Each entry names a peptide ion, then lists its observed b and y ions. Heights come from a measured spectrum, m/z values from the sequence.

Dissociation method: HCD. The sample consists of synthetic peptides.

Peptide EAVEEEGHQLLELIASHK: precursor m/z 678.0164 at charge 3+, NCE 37
147.11;190(y1)  201.09;999(b2)
284.17;709(y2)  300.16;160(b3)
334.71;60(y6^2)  371.20;500(y3)
442.24;859(y4)  555.32;539(y5)
644.87;110(y11^2)  668.41;509(y6)
673.38;120(y12^2)  737.90;70(y13^2)
797.45;569(y7)  802.43;90(y14^2)
866.95;240(y15^2)  910.54;390(y8)
916.48;70(y16^2)  1009.42;60(b9)
1023.62;400(y9)  1151.68;300(y10)
1345.76;80(y12)

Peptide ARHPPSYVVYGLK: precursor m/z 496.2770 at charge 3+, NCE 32
147.11;280(y1)  183.11;50(b3^2)
228.15;370(b2)  231.63;70(b4^2)
260.20;100(y2)  280.16;60(b5^2)
317.22;210(y3)  323.67;270(b6^2)
365.20;999(b3)  405.21;320(b7^2)
454.74;460(b8^2)  462.26;80(b4)
480.28;380(y4)  504.27;250(b9^2)
513.29;170(y9^2)  561.81;440(y10^2)
579.35;340(y5)  585.81;40(b10^2)
614.32;90(b11^2)  646.34;60(b6)
678.42;210(y6)  809.41;150(b7)
841.48;120(y7)  908.47;100(b8)
928.51;160(y8)  1007.54;60(b9)
1025.57;170(y9)  1122.62;10(y10)
1227.63;40(b11)

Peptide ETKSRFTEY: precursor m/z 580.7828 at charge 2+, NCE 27
182.08;669(y1)  231.10;250(b2)
311.12;100(y2)  359.19;20(b3)
375.20;80(b6^2)  412.17;60(y3)
425.72;130(b7^2)  446.22;30(b4)
465.74;579(y7^2)  490.25;589(b8^2)
516.26;769(y8^2)  559.24;30(y4)
602.33;80(b5)  715.34;180(y5)
749.39;120(b6)  802.37;999(y6)
850.44;170(b7)  930.47;440(y7)
979.48;260(b8)  1031.52;50(y8)

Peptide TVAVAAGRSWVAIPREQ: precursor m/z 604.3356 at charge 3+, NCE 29
147.08;100(y1)  201.12;260(b2)
272.16;160(b3)  371.23;20(b4)
529.27;110(y4)  585.32;10(b12^2)
642.36;20(y5)  649.85;70(y11^2)
685.37;160(y12^2)  713.39;140(y6)
720.89;440(y13^2)  770.42;250(y14^2)
805.94;999(y15^2)  812.46;20(y7)
813.46;20(b9)  855.48;10(y16^2)
999.54;20(b10)  1169.64;10(b12)

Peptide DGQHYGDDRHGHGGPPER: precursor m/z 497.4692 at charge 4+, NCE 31
173.06;60(b2)  175.12;150(y1)
249.64;320(y4^2)  278.15;20(y5^2)
304.16;20(y2)  306.66;10(y6^2)
367.19;120(y10^3)  375.19;80(y7^2)
401.21;400(y3)  403.70;30(y8^2)
405.53;999(y11^3)  438.17;130(b4)
459.19;100(b12^3)  462.88;110(y13^3)
472.23;30(y9^2)  478.20;90(b13^3)
497.20;170(b14^3)  517.23;260(y14^3)
522.71;20(b9^2)  529.55;30(b15^3)
550.28;40(y10^2)  555.29;170(y5)
562.92;490(y15^3)  591.24;20(b10^2)
601.24;60(b5)  604.92;10(b17^3)
605.61;10(y16^3)  607.79;100(y11^2)
612.31;480(y6)  619.75;90(b11^2)
624.61;20(y17^3)  658.26;60(b6)
665.31;20(y12^2)  688.28;70(b12^2)
693.82;150(y13^2)  716.79;20(b13^2)
745.30;120(b14^2)  773.28;250(b7)
775.35;130(y14^2)  888.31;20(b8)

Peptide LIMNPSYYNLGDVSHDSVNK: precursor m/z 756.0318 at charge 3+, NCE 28
147.11;20(y1)  227.18;450(b2)
261.16;70(y2)  358.22;50(b3)
443.22;30(y8^2)  447.26;70(y4)
472.26;90(b4)  529.25;20(y10^2)
562.28;40(y5)  585.79;10(y11^2)
642.81;30(y12^2)  699.34;40(y6)
724.34;110(y13^2)  786.37;90(y7)
805.88;80(y14^2)  849.39;110(y15^2)
885.44;60(y8)  897.92;999(y16^2)
910.42;30(b16^2)  954.94;220(y17^2)
1000.47;30(y9)  1003.47;30(b18^2)
1020.46;290(y18^2)  1057.49;210(y10)
1077.00;20(y19^2)  1096.51;10(b9)
1170.57;50(y11)  1284.62;60(y12)
1447.68;60(y13)  1610.74;10(y14)

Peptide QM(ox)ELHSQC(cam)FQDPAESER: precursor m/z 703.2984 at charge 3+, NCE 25
175.12;41(y1)  276.10;31(b2)
344.67;336(y6^2)  391.19;61(y3)
402.18;82(y7^2)  435.69;92(b7^2)
466.21;20(y8^2)  515.71;92(b8^2)
520.24;71(y4)  539.74;20(y9^2)
589.24;61(b9^2)  591.27;92(y5)
619.76;41(y10^2)  653.27;82(b10^2)
655.29;20(b5)  688.33;999(y6)
710.78;143(b11^2)  727.30;10(y12^2)
742.32;20(b6)  795.83;31(y13^2)
803.35;418(y7)  852.38;41(y14^2)
870.38;31(b7)  916.90;71(y15^2)
931.41;204(y8)  990.41;31(y16^2)
1030.41;20(b8)  1078.48;82(y9)
1177.48;31(b9)  1238.51;41(y10)
1305.54;10(b10)  1420.56;10(b11)

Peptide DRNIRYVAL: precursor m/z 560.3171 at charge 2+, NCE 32
132.10;100(y1)  203.14;140(y2)
272.14;50(b2)  328.19;100(b5^2)
386.18;20(b3)  409.72;30(b6^2)
459.25;60(b7^2)  494.77;100(b8^2)
499.26;20(b4)  502.80;999(y8^2)
621.37;40(y5)  734.46;50(y6)
848.50;150(y7)

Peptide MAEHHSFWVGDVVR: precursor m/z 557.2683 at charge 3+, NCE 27
175.12;40(y1)  203.08;40(b2)
274.19;30(y2)  322.69;50(y6^2)
347.14;50(b6^2)  373.26;90(y3)
415.73;30(y7^2)  420.68;90(b7^2)
469.19;20(b4)  488.28;90(y4)
513.72;380(b8^2)  545.30;999(y5)
563.25;200(b9^2)  601.31;40(y10^2)
606.25;40(b5)  644.37;410(y6)
649.27;30(b11^2)  669.84;40(y11^2)
693.28;50(b6)  734.36;100(y12^2)
769.88;200(y13^2)  830.45;190(y7)
840.35;160(b7)  977.52;30(y8)
1026.43;110(b8)  1064.55;30(y9)
1201.61;20(y10)